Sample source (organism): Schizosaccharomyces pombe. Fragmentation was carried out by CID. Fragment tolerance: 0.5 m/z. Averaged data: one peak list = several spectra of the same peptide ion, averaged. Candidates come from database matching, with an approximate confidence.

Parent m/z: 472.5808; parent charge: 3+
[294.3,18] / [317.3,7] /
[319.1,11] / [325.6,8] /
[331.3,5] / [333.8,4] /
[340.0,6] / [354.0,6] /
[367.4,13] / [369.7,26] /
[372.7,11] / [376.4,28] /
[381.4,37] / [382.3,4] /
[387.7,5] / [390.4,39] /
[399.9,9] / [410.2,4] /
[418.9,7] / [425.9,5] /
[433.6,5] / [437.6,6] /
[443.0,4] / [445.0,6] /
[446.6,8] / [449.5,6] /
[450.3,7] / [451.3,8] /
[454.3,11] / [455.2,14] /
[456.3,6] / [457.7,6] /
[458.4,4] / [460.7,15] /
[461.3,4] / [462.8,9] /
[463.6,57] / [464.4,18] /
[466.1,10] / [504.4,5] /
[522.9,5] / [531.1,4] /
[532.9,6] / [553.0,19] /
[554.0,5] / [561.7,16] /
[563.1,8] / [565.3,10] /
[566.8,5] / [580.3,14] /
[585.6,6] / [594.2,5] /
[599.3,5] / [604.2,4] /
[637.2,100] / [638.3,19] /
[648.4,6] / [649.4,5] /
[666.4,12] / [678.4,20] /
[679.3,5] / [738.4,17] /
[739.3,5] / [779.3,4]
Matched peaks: 294.3 y2 +FK | 580.3 y5 +GND | 637.2 y6 +G | 319.1 y6++ | 738.4 y7 +T | 369.7 y7++ | 451.3 b4 | 565.3 b5 +N | 678.4 b6 +I | 390.4 b7++ +T | 561.7 b11++ | 381.4 b7-H2O++ | 553.0 b11-H2O++ | 638.3 y6 iso1 | 679.3 b6 iso1 | 739.3 y7 iso1
Best match: LSHLNITGGNDFK, firm
Molecular formula: C62H98N18O20; Monoisotopic mass: 1414.7205 Da; From protein: General negative regulator of transcription subunit 2 (not2, P87240); Position in protein: 7-19